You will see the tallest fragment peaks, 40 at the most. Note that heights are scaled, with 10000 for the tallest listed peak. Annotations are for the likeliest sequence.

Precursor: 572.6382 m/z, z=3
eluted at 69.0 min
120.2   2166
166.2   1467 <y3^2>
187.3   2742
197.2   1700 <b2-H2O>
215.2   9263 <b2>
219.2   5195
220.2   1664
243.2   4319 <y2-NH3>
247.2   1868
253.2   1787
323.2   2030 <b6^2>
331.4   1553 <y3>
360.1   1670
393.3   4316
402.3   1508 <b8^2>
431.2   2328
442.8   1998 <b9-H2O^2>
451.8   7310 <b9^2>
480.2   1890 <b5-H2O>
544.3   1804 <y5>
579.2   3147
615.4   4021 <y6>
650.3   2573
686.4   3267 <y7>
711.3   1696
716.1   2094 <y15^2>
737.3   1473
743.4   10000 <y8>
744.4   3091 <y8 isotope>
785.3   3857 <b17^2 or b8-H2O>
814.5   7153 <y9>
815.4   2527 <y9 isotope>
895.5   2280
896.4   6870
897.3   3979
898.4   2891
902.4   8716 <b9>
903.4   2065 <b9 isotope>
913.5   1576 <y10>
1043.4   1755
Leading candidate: ITAPDM[Oxidation]ASVAGAANVAIK [40%]; else ITAPDMSSVAGAANVAIK [30%]

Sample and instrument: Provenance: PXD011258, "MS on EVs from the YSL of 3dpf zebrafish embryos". The sample material stems from Danio rerio. The study characterises extracellular vesicles (exosomes) in zebrafish using CD63-pHluorin as a marker. EVs from cultured zebrafish fibroblasts were profiled first. Then EVs from dissociated 3 dpf embryos expressing CD63-pHluorin in the yolk syncytial layer were enriched by GFP-trap and compared with a background pull-down from non-expressing control embryos. Experimental condition: material: extracellular vesicles. Proteolytic enzyme: trypsin. Mass spectrometer LTQ Orbitrap, fragmentation HCD. Fragment masses are of low resolution, good to about 0.5 m/z.